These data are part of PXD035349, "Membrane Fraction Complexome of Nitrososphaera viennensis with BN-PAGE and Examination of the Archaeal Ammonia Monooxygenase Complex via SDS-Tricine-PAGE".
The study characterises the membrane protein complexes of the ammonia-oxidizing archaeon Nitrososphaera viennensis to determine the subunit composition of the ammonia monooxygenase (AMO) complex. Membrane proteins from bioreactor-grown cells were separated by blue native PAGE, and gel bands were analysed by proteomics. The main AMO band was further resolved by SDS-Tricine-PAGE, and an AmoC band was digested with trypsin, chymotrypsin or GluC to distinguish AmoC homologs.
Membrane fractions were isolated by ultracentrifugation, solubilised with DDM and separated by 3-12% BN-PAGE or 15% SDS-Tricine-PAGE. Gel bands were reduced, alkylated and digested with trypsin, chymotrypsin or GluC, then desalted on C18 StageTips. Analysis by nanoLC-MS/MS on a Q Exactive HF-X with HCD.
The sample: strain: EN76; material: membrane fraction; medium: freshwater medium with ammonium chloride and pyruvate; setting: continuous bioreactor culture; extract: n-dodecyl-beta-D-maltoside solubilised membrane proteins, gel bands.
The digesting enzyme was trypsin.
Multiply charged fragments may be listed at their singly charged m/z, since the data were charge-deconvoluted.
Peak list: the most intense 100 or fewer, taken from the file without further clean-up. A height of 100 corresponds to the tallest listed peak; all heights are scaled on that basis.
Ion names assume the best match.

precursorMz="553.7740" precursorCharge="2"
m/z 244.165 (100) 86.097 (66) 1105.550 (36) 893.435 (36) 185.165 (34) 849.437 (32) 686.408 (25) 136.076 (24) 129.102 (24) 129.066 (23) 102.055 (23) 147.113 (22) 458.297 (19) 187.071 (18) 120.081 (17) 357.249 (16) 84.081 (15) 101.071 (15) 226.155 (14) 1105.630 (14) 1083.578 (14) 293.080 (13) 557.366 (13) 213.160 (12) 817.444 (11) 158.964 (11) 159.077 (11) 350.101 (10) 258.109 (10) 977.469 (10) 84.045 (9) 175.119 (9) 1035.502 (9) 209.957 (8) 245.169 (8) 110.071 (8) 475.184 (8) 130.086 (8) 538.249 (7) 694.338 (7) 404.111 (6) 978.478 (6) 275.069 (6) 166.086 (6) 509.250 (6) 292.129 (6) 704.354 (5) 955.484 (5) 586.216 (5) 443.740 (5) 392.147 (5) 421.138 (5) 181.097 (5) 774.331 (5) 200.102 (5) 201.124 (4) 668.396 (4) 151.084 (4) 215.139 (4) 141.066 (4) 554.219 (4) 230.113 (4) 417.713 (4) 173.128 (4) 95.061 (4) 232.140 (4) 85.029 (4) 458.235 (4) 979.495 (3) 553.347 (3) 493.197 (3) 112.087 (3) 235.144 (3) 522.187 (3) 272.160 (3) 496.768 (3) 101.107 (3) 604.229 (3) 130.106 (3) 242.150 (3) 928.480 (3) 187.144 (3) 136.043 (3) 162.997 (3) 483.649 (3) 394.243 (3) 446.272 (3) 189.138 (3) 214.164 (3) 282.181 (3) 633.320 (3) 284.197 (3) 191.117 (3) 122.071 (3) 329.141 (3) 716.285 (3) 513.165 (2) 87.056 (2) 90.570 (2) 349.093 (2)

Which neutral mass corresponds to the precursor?
(m/z − 1.00728) × 2 = 1105.533 Da.

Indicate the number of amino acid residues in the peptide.
Length: 10 residues.

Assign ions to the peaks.
y1 +K 147.113 | y2 +P 244.165 | y3 +L 357.249 | y4 +T 458.297 | y5 +V 557.366 | y6 +E 686.408 | y7 +M(+31.99) 849.437 | y9 +GE 1035.502 | b2 +AG 129.066 | b3 +E 258.109 | b4 +M(+31.99) 421.138 | y1-H2O 129.102 | y1-NH3 130.086 | y2-H2O 226.155 | y6-H2O 668.396 | y9-H2O^2 509.250 | a2 101.071 | a3 230.113 | int. GEM(+31.99) 350.101 | int. M(+31.99)EV 392.147 | int. M(+31.99)EVT 493.197 | E-H2O immonium 84.045 | K-NH3 immonium 84.081 | L/I immonium 86.097 | K immonium 101.107 | E immonium 102.055 | y1-H2O 13C 130.106 | y2 13C 245.169

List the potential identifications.
AGEM(+31.99)EVTLPK - high, 90%

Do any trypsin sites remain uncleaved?
None.

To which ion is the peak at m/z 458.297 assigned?
The peak at m/z 458.297 is the ion y4, which here means the last 4 residues (TLPK), charge 1+.

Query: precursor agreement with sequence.
Calc. m/z 553.7735, error +0.8 ppm.

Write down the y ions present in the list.
y1, y2, y3, y4, y5, y6, y7 and y9.